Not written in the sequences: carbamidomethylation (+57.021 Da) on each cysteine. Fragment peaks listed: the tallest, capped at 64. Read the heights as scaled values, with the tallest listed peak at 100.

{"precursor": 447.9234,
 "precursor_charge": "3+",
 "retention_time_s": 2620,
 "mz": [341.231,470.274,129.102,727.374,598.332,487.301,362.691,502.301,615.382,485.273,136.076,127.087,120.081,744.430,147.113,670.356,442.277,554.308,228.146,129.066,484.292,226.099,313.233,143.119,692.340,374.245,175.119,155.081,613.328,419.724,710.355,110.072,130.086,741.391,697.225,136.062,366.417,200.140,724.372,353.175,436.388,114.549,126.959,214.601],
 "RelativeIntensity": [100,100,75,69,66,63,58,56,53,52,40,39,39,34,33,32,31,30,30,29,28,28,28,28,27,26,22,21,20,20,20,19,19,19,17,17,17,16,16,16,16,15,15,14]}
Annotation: 129.102 (y1-H2O) | 130.086 (y1-NH3) | 147.113 (y1) | 228.146 (b2) | 313.233 (a3) | 341.231 (b3) | 374.245 (y3) | 442.277 (a4) | 470.274 (b4) | 484.292 (y4-H2O) | 485.273 (y4-NH3) | 502.301 (y4) | 598.332 (b5) | 615.382 (y5) | 710.355 (b6-NH3) | 727.374 (b6) | 744.430 (y6)
Peptide call: RALEQEIQNLK
Confidence in the match: confident, 99%
Modifications: none | Molecular formula: C57H100N18O19 | Monoisotopic mass: 1340.7412 Da | Precursor mass error: +5.3 ppm | Intensity explained: 54% | Bonds covered: 8 of 10 | Taxon: Pogona vitticeps | Neutral mass: 1340.748 Da | Residues the ladder does not order: R1-A2, N9-L10

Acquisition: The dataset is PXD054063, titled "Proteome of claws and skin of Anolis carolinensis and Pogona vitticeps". Species listed for the study: Anolis carolinensis and Pogona vitticeps. Cleavage enzyme: trypsin. Acquired on Orbitrap Exploris 480 with HCD.